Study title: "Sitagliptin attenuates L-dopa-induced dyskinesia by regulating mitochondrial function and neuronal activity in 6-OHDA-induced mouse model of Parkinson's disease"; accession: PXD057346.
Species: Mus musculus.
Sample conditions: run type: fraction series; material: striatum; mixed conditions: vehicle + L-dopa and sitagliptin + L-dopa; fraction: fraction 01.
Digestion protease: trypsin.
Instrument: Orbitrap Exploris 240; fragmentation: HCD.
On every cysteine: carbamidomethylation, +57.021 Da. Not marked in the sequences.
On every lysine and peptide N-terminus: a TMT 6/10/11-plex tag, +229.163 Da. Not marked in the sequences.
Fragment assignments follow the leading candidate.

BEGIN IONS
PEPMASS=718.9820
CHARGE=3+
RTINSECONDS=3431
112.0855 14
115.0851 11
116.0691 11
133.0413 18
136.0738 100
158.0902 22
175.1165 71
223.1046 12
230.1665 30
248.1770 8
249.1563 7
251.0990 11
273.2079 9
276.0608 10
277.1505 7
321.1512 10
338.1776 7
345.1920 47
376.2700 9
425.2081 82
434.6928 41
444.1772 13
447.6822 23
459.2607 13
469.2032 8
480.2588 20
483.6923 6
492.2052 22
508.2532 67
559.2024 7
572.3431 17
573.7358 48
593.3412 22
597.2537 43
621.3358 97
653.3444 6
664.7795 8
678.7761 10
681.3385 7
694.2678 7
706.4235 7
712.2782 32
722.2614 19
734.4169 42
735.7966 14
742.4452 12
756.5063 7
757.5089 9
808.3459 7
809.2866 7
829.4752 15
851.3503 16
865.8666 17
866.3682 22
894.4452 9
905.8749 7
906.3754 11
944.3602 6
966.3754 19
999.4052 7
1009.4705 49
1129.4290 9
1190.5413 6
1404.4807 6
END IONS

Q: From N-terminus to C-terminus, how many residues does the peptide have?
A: 15 residues in total.

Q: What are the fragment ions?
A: R-17 immonium 112.0855 | C(cam) immonium 133.0413 | Y immonium 136.0738 | y1-17 158.0902 | y1 175.1165 | internal-SY-28 223.1046 | tag ion 230.1665 | internal-YL-28 249.1563 | internal-SY 251.0990 | internal-CD 276.0608 | internal-YL 277.1505 | y2-17 321.1512 | y2 338.1776 | b1 345.1920 | y3 425.2081 | y7(2+) 434.6928 | internal-N[Deamidated]RDG 444.1772 | a2 480.2588 | y8-17(2+) 483.6923 | y8(2+) 492.2052 | b2 508.2532 | y9(2+) 573.7358 | a3 593.3412 | y5 597.2537 | b3 621.3358 | y6-18 694.2678 | a4 706.4235 | y6 712.2782 | b4 734.4169 | y7-17 851.3503 | b12(2+) 865.8666 | b12(2+) 13C 866.3682 | b5 894.4452 | y14(2+) 905.8749 | y14(2+) 13C 906.3754 | y8-17 966.3754 | b6 1009.4705 | y9-17 1129.4290 | y11-17 1404.4807

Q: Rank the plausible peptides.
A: {"DYLLCDYN[Deamidated]RDGDSYR": "firm, 99%"}

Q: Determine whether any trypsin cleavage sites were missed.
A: 1 left uncut: after R9.

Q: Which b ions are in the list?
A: b1, b2, b3, b4, b5, b6 and b12.

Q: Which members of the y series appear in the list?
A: y1, y2, y3, y5, y6, y7, y8, y9 and y14.

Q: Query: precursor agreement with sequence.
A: m/z (calc) = 718.9915; error = -13.2 ppm.